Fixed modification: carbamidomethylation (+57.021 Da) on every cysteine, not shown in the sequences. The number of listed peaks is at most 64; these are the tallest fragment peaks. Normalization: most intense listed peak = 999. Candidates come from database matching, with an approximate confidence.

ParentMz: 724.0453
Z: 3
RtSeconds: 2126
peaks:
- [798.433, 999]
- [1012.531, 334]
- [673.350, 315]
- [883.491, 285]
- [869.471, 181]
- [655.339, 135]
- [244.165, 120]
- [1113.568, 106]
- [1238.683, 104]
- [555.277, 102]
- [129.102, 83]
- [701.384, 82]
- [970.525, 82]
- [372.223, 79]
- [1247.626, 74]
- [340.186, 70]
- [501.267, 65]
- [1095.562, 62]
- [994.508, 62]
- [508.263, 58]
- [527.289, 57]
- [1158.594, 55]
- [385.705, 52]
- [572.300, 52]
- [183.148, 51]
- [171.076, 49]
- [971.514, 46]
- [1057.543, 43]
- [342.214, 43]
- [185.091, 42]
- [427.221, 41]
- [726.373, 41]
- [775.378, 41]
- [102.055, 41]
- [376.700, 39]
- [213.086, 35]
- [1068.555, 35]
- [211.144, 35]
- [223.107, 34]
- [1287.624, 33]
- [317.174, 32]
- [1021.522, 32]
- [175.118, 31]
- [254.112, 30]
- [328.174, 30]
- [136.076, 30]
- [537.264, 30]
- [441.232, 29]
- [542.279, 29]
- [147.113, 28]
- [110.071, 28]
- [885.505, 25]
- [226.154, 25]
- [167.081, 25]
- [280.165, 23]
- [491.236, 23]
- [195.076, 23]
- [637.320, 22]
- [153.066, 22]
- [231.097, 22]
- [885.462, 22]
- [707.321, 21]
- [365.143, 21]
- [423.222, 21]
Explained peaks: y1 = 147.113; y2 = 244.165; y4 = 372.223; y5 = 501.267; y7 = 701.384; y8 = 798.433; y9 = 869.471; y10 = 970.525; y11 = 1057.543; y12 = 1158.594; y13 = 1287.624; y21 2+ = 1021.522; b4 = 342.214; b6 = 572.300; b7 = 673.350; b8 2+ = 385.705; b9 = 883.491; b10 = 1012.531; b11 = 1113.568; y1-H2O = 129.102; y2-H2O = 226.154; b6-NH3 = 555.277; b7-H2O = 655.339; b7-H2O 2+ = 328.174; b8-H2O 2+ = 376.700; b10-H2O = 994.508; b11-H2O = 1095.562; b15-H2O 2+ = 726.373; int PS-H2O = 167.081; int PI-CO = 183.148; int PS = 185.091; int PI = 211.144; int TE-H2O = 213.086; int TE = 231.097; int PIE = 340.186; int PSLE = 427.221; int ETPI = 441.232; imm. E = 102.055
Proposed sequence: KAAATETPIETSTAPSLEGAPK, confident, 99%
Mods: none; Calculated monoisotopic mass: 2169.1165 Da; Intensity explained: 81%; Bonds covered: 16 of 21; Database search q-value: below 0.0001; Taxon: Mus musculus; Neutral mass: 2169.114 Da; Order not fixed by the main ion series: T5-E6, S16-L17, G19-A20

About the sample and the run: The sample comes from Mus musculus. Experimental condition: material: heart. The enzyme used for digestion was trypsin. MS/MS acquired on Q Exactive.